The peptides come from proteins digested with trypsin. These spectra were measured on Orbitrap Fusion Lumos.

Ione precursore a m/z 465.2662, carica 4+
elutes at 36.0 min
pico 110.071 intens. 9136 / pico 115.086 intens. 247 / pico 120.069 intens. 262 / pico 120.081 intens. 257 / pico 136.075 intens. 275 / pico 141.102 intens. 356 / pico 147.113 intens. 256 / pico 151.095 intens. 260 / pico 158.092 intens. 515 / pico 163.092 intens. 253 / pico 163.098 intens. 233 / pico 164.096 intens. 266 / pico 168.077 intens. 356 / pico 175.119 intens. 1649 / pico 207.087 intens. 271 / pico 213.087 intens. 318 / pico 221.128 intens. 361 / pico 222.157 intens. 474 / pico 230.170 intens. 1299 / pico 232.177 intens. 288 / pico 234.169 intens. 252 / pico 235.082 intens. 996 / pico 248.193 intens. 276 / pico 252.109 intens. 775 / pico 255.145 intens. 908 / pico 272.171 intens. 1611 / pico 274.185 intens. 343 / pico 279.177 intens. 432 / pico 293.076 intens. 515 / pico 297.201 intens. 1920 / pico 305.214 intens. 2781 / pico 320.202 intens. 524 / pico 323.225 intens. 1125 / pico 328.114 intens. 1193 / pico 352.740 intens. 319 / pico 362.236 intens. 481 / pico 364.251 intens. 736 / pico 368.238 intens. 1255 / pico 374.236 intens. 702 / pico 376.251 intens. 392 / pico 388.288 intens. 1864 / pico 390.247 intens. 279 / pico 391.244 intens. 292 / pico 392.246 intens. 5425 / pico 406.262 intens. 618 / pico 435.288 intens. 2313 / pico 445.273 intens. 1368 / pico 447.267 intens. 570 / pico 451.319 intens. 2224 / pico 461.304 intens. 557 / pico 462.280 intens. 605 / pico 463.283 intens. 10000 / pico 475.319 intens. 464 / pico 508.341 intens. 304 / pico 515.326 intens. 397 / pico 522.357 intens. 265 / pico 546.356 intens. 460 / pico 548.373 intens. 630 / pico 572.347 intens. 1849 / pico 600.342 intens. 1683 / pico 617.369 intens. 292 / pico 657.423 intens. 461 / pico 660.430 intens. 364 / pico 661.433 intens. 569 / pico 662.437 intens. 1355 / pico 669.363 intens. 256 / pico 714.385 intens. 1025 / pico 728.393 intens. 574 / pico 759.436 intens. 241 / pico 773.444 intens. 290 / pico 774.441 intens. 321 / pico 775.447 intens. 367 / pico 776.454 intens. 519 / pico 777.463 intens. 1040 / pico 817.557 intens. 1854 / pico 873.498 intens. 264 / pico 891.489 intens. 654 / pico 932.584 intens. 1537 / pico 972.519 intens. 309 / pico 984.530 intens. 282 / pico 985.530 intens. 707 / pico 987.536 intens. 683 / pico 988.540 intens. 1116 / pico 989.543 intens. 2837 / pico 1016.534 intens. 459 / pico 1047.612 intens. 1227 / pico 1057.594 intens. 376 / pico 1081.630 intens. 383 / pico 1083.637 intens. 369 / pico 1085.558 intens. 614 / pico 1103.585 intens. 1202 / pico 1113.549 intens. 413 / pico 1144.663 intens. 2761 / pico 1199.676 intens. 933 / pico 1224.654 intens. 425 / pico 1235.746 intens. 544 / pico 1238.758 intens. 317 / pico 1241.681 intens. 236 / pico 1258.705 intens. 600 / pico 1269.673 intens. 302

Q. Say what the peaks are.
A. b2 = 463.283 | immonium H = 110.071 | b1 = 392.246 | tag ion = 305.214 | y7 = 1144.663 | a2 = 435.288 | y4 = 817.557 | a3 = 572.347 | b3 = 600.342 | y1 = 175.119 | y2 = 272.171 | y5 = 932.584 | b2-H2O = 445.273 | y6 = 1047.612 | int. PDD = 328.114 | b4 = 714.385 | y2-NH3 = 255.145 | int. HN = 252.109 | a1 = 364.251 | y8 = 1258.705 | y1-NH3 = 158.092 | y3 2+ = 352.740 | int. PD = 213.087 | int. PDDIK(tmtpro) = 873.498 | y8-NH3 = 1241.681

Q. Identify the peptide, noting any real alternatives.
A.
- (tmtpro)-SAHNPDDIK(tmtpro)PR | high